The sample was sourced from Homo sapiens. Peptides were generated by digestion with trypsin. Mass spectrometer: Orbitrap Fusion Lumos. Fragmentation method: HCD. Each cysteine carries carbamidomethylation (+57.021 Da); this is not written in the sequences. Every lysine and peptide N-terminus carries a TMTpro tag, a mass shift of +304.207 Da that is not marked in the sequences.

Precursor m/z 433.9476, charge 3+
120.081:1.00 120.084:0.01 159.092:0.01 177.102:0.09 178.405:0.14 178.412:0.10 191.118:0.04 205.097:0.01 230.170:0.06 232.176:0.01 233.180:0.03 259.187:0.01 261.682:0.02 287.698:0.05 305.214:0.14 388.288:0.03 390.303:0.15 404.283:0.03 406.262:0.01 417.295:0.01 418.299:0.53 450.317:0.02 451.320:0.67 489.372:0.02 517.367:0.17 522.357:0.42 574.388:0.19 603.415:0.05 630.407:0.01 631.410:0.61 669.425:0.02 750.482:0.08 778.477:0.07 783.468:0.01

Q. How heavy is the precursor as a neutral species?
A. Mass (neutral) 1298.821 Da, computed as (m/z − 1.00728) × 3.

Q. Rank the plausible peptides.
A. LVGGFAK
Confidence in the match: firm, 99%

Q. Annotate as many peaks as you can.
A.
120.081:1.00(F immonium) 120.084:0.01(n/a) 159.092:0.01(n/a) 177.102:0.09(int(GF-CO)) 178.405:0.14(n/a) 178.412:0.10(n/a) 191.118:0.04(n/a) 205.097:0.01(int(GF)) 230.170:0.06(n/a) 232.176:0.01(n/a) 233.180:0.03(n/a) 259.187:0.01(n/a) 261.682:0.02(y(2)^2) 287.698:0.05(n/a) 305.214:0.14(intact tag) 388.288:0.03(n/a) 390.303:0.15(a(1)) 404.283:0.03(n/a) 406.262:0.01(n/a) 417.295:0.01(n/a) 418.299:0.53(b(1)) 450.317:0.02(n/a) 451.320:0.67(y(1)) 489.372:0.02(a(2)) 517.367:0.17(b(2)) 522.357:0.42(y(2)) 574.388:0.19(b(3)) 603.415:0.05(a(4)) 630.407:0.01(n/a) 631.410:0.61(b(4)) 669.425:0.02(y(3)) 750.482:0.08(a(5)) 778.477:0.07(b(5)) 783.468:0.01(y(5))

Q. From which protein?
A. Geranylgeranyl transferase type-1 subunit beta (PGGT1B, P53609), residues 305 to 311.

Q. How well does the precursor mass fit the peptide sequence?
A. Using the theoretical m/z of 433.9475, one obtains an error of +0.2 ppm.